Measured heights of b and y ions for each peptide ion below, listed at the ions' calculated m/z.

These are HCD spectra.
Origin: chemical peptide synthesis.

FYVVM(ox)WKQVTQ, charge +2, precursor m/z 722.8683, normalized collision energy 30
147.076 53 y1
248.124 56 y2
311.139 100 b2
347.193 2 y3
410.207 35 b3
468.734 3 y7++
475.251 5 y4
509.276 9 b4
518.268 3 y8++
549.776 2 b8++
567.802 2 y9++
603.346 20 y5
649.334 2 y10++
656.311 7 b5
789.425 22 y6
842.391 4 b6
936.461 18 y7
970.486 3 b7
1035.529 20 y8
1098.544 8 b8
1134.598 11 y9
1197.613 9 b9
1297.661 1 y10
1298.660 3 b10

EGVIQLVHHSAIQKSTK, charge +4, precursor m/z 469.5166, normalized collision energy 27
147.113 5 y1
187.071 8 b2
286.140 3 b3
333.858 3 y9+++
335.193 8 y3
379.544 18 y10+++
412.567 21 y11+++
431.753 8 y8++
450.261 82 y12+++
463.287 8 y4
492.948 77 y13+++
500.283 26 y9++
530.642 100 y14+++
563.665 10 y15+++
568.812 33 y10++
576.985 3 b16+++
582.672 10 y16+++
591.346 13 y5
618.346 31 y11++
674.888 62 y12++
704.430 8 y6
738.918 26 y13++
739.435 18 b7
775.467 5 y7
795.460 5 y14++
862.499 10 y8
999.558 5 y9

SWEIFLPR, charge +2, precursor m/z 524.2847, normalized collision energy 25
175.119 3 y1
272.172 18 y2
274.119 71 b2
385.256 18 y3
387.729 1 y6++
403.161 44 b3
480.769 3 y7++
516.245 10 b4
532.324 66 y4
645.408 56 y5
663.314 3 b5
774.451 100 y6

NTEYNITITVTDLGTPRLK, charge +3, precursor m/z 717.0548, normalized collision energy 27
147.113 12 y1
216.098 56 b2
345.140 12 b3
450.269 6 y8++
513.351 28 y4
600.851 16 y11++
614.398 12 y5
657.393 12 y12++
671.420 41 y6
707.917 84 y13++
764.459 31 y14++
784.504 25 y7
821.480 53 y15++
899.531 19 y8
903.012 100 y16++
945.484 6 b17++
967.533 100 y17++
1000.579 41 y9
1018.057 6 y18++
1099.647 16 y10
1200.695 34 y11
1313.779 9 y12
1414.826 16 y13

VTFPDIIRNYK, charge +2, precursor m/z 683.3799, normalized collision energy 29
147.113 5 y1
201.123 16 b2
310.176 2 y2
403.748 3 y6++
461.261 2 y7++
509.788 96 y8++
580.320 6 y4
583.322 72 y9++
633.846 14 y10++
693.404 8 y5
806.488 14 y6
921.515 13 y7
942.541 1 b8
1018.568 100 y8
1056.584 2 b9
1165.636 18 y9
1219.647 2 b10
1266.684 4 y10

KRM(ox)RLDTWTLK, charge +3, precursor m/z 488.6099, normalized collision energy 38
147.113 100 y1
260.197 23 y2
285.203 3 b2
294.674 1 b4++
351.216 1 b5++
361.245 8 y3
408.729 35 b6++
459.253 11 b7++
516.795 8 y8++
547.324 3 y4
552.293 17 b8++
602.816 21 b9++
648.372 7 y5
659.358 3 b10++
668.364 2 y10++
763.398 1 y6

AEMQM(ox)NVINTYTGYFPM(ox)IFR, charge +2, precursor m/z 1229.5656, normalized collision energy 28
175.119 8 y1
322.187 19 y2
460.186 6 b4
607.221 14 b5
679.360 100 y5
721.264 17 b6
820.333 61 b7
826.428 56 y6
933.417 28 b8
989.491 8 y7
1046.513 42 y8
1147.560 39 y9
1310.624 25 y10
1411.672 14 y11
1525.714 39 y12
1638.798 25 y13